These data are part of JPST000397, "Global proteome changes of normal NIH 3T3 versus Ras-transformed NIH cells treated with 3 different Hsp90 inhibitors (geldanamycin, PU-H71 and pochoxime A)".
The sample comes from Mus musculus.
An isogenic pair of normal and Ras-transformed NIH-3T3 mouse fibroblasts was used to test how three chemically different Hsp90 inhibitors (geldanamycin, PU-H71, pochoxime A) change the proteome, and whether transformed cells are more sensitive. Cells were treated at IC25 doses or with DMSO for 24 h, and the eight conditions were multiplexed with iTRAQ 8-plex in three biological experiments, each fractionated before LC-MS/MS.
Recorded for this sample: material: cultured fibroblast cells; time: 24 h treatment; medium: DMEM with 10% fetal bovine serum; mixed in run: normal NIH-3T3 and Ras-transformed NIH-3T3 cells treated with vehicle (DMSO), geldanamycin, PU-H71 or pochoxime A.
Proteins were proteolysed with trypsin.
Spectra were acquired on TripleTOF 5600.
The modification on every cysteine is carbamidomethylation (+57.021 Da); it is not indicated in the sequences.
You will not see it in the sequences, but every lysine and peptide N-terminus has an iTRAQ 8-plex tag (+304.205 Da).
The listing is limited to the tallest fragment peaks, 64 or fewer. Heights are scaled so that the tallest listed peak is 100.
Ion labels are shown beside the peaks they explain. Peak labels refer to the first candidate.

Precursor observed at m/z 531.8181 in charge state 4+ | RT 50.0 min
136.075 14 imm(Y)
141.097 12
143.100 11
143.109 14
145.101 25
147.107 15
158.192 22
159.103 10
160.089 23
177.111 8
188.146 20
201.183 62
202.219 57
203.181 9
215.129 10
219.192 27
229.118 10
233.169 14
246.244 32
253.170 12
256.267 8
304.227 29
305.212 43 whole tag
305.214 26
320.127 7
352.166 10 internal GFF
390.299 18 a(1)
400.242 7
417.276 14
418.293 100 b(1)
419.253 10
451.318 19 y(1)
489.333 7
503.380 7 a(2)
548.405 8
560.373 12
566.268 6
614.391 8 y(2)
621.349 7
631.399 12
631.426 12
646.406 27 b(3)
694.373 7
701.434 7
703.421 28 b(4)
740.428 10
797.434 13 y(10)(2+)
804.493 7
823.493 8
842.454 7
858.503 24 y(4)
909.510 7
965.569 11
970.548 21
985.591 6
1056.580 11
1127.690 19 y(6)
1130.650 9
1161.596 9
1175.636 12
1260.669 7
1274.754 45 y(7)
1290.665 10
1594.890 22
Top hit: LLDGFFIRPFYK
Confidence in the match: 0.99
Chemical formula: C91[13C]14H158N22[15N]2O22
Error: +1.9 ppm
Bond coverage: 9 of 11
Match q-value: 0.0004
Order not fixed by the main ion series: I7-R8, P9-F10